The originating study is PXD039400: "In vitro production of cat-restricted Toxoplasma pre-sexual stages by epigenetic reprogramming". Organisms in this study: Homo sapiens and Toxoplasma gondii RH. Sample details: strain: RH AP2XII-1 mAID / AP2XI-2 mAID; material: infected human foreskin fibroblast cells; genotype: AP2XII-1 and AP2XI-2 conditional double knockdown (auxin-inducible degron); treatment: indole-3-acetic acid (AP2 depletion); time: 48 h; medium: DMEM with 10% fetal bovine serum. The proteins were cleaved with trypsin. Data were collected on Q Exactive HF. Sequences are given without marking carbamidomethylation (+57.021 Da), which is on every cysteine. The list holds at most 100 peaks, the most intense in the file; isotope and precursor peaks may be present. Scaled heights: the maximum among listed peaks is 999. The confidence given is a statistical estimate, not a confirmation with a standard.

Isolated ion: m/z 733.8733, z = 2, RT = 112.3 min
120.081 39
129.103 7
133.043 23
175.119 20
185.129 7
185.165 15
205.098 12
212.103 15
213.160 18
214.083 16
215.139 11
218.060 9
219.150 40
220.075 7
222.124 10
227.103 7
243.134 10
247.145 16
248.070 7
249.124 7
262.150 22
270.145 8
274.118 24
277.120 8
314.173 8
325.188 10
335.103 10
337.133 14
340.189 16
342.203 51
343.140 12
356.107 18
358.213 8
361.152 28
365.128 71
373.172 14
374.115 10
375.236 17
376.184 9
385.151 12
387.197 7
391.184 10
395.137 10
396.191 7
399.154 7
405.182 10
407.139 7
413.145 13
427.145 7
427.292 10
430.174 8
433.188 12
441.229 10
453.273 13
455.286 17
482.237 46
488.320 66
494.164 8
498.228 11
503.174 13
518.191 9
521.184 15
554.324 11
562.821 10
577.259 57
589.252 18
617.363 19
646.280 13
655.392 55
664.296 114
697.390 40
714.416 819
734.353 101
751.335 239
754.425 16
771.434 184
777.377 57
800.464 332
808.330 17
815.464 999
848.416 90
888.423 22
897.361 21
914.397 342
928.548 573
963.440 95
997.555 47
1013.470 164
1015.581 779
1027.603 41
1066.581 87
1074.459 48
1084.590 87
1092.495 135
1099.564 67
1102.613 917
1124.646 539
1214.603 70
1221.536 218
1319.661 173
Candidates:
1) FGCSSITPELISR (high)
Chemical formula: C63H103N17O21S; Theoretical neutral mass: 1465.7235 Da; Bond coverage: 12 of 12; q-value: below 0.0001
Fragment assignments:
m/z 120.081: F immonium
m/z 133.043: C(cam) immonium
m/z 175.119: y(1)
m/z 205.098: b(2)
m/z 215.139: IT internal
m/z 218.060: GC internal
m/z 220.075: CS-CO internal
m/z 227.103: PE internal
m/z 243.134: EL internal
m/z 248.070: CS internal
m/z 262.150: y(2)
m/z 335.103: CSS internal
m/z 337.133: a(3)
m/z 340.189: PEL internal
m/z 358.213: y(3)-NH3
m/z 365.128: b(3)
m/z 375.236: y(3)
m/z 453.273: PELI internal
m/z 488.320: y(4)
m/z 521.184: b(5)-H2O
m/z 617.363: y(5)
m/z 697.390: y(6)-NH3
m/z 714.416: y(6)
m/z 815.464: y(7)
m/z 928.548: y(8)
m/z 1015.581: y(9)
m/z 1102.613: y(10)
m/z 1319.661: y(12)